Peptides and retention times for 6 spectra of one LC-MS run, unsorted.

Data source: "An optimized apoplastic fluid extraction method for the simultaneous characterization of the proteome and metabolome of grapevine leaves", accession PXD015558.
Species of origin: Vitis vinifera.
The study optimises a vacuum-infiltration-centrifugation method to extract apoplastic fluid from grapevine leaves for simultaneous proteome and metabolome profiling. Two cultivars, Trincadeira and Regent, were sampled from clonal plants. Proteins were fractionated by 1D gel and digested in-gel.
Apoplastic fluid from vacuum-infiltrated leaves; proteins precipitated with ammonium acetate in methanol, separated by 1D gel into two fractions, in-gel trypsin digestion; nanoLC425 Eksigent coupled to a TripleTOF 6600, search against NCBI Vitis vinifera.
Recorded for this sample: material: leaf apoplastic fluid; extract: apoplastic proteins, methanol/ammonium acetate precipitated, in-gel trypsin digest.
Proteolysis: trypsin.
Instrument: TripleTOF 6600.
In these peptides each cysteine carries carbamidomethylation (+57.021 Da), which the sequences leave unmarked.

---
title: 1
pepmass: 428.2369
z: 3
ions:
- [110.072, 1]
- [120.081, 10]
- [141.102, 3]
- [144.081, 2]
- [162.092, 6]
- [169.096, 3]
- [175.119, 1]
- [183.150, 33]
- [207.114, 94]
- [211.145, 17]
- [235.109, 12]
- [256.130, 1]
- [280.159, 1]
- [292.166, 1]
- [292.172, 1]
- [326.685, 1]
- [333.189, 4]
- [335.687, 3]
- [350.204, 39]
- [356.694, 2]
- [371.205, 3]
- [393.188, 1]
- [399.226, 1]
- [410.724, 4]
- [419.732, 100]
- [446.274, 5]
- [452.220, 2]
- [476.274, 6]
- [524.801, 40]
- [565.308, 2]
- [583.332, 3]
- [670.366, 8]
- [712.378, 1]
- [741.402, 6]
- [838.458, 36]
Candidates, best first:
#1 SFPLPASHLSAR [very high]
Annotated peaks: 110.072 [imm. H] | 120.081 [imm. F] | 141.102 [int. PA-CO] | 169.096 [int. PA] | 175.119 [y1] | 183.150 [int. PL-CO] | 207.114 [a2] | 211.145 [int. PL] | 235.109 [b2] | 256.130 [int. PAS] | 292.172 [y5^2+] | 326.685 [y6-H2O^2+] | 333.189 [y3] | 335.687 [y6^2+] | 350.204 [y10^3+] | 371.205 [y7^2+] | 393.188 [int. PASH] | 399.226 [y11^3+] | 410.724 [y8-H2O^2+] | 419.732 [y8^2+] | 446.274 [y4] | 476.274 [y9^2+] | 524.801 [y10^2+] | 583.332 [y5] | 670.366 [y6] | 741.402 [y7] | 838.458 [y8]
Elution time: 31.2 minutes

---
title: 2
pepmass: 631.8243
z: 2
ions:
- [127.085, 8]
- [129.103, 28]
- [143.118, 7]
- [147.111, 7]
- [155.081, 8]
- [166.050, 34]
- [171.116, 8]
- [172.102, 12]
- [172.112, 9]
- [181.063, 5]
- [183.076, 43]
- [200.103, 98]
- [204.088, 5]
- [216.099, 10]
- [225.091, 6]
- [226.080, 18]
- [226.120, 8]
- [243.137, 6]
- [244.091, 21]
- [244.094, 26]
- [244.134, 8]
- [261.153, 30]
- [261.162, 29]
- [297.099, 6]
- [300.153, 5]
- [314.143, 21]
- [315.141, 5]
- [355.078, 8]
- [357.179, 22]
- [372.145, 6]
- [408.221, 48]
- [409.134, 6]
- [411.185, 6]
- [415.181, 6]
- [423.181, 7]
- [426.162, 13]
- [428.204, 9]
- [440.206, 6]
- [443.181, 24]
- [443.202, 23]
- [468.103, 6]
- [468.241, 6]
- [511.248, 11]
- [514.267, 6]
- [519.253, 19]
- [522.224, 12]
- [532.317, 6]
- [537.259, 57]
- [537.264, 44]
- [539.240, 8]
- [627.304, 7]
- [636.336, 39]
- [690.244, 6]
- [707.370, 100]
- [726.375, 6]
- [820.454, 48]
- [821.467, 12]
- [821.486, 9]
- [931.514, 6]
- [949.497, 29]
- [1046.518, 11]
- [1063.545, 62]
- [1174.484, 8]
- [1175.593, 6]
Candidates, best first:
#1 AQNEIAVEFNK [very high]
Annotated peaks: 129.103 [y1-H2O] | 143.118 [int. AV-CO] | 147.111 [y1] | 171.116 [int. AV] | 172.112 [a2] | 183.076 [b2-NH3] | 200.103 [b2] | 216.099 [int. NE-CO] | 226.080 [int. NE-H2O] | 243.137 [int. EI] | 244.091 [int. NE] | 244.134 [y2-NH3] | 261.153 [y2] | 300.153 [int. AVE] | 314.143 [b3] | 315.141 [b3 iso1] | 357.179 [int. NEI] | 372.145 [int. QNE] | 408.221 [y3] | 426.162 [b4-NH3] | 443.181 [b4] | 519.253 [y4-H2O] | 537.264 [y4] | 539.240 [b5-NH3] | 627.304 [b6] | 636.336 [y5] | 707.370 [y6] | 726.375 [b7] | 820.454 [y7] | 821.467 [y7 iso1] | 949.497 [y8] | 1046.518 [y9-NH3] | 1063.545 [y9]
Elution time: 31.3 minutes

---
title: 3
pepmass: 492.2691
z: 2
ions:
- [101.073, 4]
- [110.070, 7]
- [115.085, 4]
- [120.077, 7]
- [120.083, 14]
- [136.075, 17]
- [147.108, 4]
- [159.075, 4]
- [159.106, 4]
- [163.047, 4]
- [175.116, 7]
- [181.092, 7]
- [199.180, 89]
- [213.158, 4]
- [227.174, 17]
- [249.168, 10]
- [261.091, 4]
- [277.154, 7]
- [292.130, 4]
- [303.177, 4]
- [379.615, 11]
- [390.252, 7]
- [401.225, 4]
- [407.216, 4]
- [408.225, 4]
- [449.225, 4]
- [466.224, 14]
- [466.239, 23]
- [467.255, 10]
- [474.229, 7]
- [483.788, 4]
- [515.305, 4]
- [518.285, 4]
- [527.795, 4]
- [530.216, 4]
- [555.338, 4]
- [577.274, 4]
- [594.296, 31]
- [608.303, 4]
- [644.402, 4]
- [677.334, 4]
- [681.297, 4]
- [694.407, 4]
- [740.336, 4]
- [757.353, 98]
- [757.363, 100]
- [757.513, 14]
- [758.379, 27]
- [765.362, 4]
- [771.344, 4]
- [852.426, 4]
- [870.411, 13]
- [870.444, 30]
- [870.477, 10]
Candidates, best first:
#1 ILYQYGAR [very high]
Annotated peaks: 101.073 [imm. Q] | 136.075 [imm. Y] | 175.116 [y1] | 199.180 [a2] | 227.174 [b2] | 277.154 [int. LY] | 292.130 [int. YQ] | 303.177 [y3] | 466.239 [y4] | 577.274 [y5-NH3] | 594.296 [y5] | 740.336 [y6-NH3] | 757.363 [y6] | 758.379 [y6 iso1] | 870.444 [y7]
Elution time: 26.4 minutes

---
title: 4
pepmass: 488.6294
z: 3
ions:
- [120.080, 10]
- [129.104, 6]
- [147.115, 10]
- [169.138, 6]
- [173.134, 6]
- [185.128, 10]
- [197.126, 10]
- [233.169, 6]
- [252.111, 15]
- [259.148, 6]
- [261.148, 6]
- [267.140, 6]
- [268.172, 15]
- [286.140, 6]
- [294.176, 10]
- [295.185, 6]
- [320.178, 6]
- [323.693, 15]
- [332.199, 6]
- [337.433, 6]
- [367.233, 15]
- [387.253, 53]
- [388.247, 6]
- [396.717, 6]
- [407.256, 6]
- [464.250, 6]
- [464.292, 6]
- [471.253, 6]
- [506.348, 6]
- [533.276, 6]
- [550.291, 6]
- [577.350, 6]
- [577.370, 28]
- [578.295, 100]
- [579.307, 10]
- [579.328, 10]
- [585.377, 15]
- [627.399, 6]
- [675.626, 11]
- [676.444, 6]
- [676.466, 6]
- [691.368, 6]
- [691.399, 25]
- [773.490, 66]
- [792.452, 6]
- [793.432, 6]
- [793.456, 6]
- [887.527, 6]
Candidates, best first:
#1 GGHIVNIPVAVIFK [very high]
Annotated peaks: 120.080 [imm. F] | 129.104 [y1-H2O] | 147.115 [y1] | 169.138 [int. PV-CO] | 197.126 [int. PV] | 252.111 [b3] | 268.172 [int. PVA] | 294.176 [y2] | 367.233 [int. PVAV] | 387.253 [y7^2+] | 407.256 [y3] | 464.250 [b5] | 471.253 [b10-NH3^2+] | 506.348 [y4] | 577.350 [b12-NH3^2+] | 577.370 [y5] | 578.295 [b6] | 579.307 [b6 iso1] | 627.399 [int. PVAVIF] | 676.444 [y6] | 691.399 [b7] | 773.490 [y7] | 887.527 [b9]
Elution time: 48.1 minutes

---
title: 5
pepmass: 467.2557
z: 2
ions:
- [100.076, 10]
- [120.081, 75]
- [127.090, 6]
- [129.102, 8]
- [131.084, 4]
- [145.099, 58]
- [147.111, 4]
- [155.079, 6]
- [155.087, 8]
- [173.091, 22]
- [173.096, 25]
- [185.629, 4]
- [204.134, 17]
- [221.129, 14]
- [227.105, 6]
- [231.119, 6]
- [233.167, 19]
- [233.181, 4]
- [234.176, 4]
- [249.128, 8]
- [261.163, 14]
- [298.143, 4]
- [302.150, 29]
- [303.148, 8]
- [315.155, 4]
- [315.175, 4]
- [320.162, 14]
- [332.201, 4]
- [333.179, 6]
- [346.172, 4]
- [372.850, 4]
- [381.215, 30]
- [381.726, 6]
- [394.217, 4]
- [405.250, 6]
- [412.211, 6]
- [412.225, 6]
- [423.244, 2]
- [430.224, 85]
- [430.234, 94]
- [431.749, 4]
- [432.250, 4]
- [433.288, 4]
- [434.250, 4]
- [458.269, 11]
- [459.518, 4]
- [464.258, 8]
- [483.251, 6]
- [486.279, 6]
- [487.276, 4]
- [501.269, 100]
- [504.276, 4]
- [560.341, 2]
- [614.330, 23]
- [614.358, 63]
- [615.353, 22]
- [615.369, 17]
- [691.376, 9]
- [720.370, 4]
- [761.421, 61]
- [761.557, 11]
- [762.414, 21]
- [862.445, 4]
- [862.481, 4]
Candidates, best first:
#1 ATFLAPEGK [very high]
Annotated peaks: 120.081 [imm. F] | 129.102 [y1-H2O] | 145.099 [a2] | 147.111 [y1] | 155.079 [b2-H2O] | 173.091 [b2] | 204.134 [y2] | 221.129 [int. TF-CO] | 227.105 [int. PE] | 233.167 [int. FL-CO] | 249.128 [int. TF] | 261.163 [int. FL] | 298.143 [int. APE] | 302.150 [b3-H2O] | 303.148 [b3-H2O iso1] | 315.175 [y3-H2O] | 320.162 [b3] | 332.201 [int. FLA] | 333.179 [y3] | 381.215 [y7^2+] | 412.225 [y4-H2O] | 430.234 [y4] | 431.749 [y8^2+] | 432.250 [y8^2+ iso1] | 483.251 [y5-H2O] | 486.279 [b5-H2O] | 487.276 [b5-H2O iso1] | 501.269 [y5] | 504.276 [b5] | 614.358 [y6] | 615.353 [y6 iso1] | 615.369 [y6 iso1] | 761.421 [y7] | 762.414 [y7 iso1] | 862.481 [y8]
Elution time: 26.4 minutes

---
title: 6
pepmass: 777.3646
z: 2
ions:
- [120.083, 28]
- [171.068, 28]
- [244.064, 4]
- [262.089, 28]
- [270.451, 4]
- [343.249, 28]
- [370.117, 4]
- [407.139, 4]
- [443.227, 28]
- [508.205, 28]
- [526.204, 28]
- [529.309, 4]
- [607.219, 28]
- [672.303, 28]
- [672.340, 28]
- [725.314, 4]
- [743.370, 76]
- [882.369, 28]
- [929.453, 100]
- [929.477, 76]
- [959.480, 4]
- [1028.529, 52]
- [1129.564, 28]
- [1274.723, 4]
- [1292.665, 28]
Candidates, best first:
#1 CTYTVWAAASPGGGR [very high]
Annotated peaks: 244.064 [b2-H2O] | 262.089 [b2] | 407.139 [b3-H2O] | 443.227 [y5] | 508.205 [b4-H2O] | 526.204 [b4] | 672.340 [y8] | 743.370 [y9] | 882.369 [b7] | 929.453 [y10] | 1028.529 [y11] | 1129.564 [y12] | 1292.665 [y13]
Elution time: 36.5 minutes